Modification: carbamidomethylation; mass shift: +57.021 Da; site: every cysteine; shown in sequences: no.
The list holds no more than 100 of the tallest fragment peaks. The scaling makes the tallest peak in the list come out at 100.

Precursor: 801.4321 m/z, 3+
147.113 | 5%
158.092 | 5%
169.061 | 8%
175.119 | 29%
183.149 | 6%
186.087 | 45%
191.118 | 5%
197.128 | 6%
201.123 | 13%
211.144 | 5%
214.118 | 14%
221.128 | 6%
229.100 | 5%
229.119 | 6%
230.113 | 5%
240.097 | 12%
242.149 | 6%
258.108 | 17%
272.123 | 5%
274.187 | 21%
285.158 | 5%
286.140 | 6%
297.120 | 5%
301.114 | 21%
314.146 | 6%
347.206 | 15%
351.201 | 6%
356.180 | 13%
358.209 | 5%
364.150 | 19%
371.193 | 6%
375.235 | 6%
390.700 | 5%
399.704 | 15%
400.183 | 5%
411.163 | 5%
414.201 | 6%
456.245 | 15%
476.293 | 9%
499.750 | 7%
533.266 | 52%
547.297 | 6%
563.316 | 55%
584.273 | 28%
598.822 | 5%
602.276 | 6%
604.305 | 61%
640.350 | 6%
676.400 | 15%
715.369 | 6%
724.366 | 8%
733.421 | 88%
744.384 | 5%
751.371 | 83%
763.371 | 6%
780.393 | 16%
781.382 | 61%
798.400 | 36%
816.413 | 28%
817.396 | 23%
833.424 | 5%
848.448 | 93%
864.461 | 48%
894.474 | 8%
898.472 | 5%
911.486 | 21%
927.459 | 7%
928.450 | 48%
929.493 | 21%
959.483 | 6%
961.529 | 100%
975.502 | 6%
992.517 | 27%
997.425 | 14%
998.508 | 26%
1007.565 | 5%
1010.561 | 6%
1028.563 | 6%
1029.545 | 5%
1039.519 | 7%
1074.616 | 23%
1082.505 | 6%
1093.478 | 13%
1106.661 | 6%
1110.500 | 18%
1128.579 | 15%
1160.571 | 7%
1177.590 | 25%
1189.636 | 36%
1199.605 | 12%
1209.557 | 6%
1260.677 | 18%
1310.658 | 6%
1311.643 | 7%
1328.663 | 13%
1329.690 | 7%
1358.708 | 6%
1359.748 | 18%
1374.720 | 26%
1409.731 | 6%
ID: QEISGSLTLVNADIIDGISTSLR
Assignment confidence: very strong
Could also be: -
Mods: none
Elemental formula: C102H176N28O38
Monoisotopic mass: 2401.2700 Da
Error: +1.8 ppm
Bonds covered: 17 of 22
Organism: Bdellovibrio bacteriovorus
Neutral mass: 2401.274 Da
Stretches of unproven order: Q1-E2, S4-S6, S19-T20, S21-L22
Identified fragments: 175.12 = y1 | 375.24 = y3 | 563.32 = y5 | 676.40 = y6 | 733.42 = y7 | 848.45 = y8 | 961.53 = y9 | 1074.62 = y10 | 1189.64 = y11 | 1260.68 = y12 | 1374.72 = y13 | 258.11 = b2 | 371.19 = b3 | 602.28 = b6 | 715.37 = b7 | 816.41 = b8 | 929.49 = b9 | 1028.56 = b10 | 1328.66 = b13 | 158.09 = y1-NH3 | 358.21 = y3-NH3 | 240.10 = b2-H2O | 584.27 = b6-H2O | 798.40 = b8-H2O | 911.49 = b9-H2O | 1010.56 = b10-H2O | 1310.66 = b13-H2O | 1311.64 = b13-NH3 | 230.11 = a2 | 186.09 = internal NA | 201.12 = internal IS | 214.12 = internal VN | 229.12 = internal DI | 285.16 = internal VNA | 286.14 = internal IDG | 301.11 = internal NAD | 400.18 = internal VNAD | 414.20 = internal NADI

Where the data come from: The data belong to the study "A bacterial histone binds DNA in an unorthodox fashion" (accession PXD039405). The sample: organism: Bdellovibrio bacteriovorus; material: cells; extract: whole cell extract; method: Q Exactive, HCD, 120 min gradient. Digested with trypsin. The experiment used HCD for fragmentation.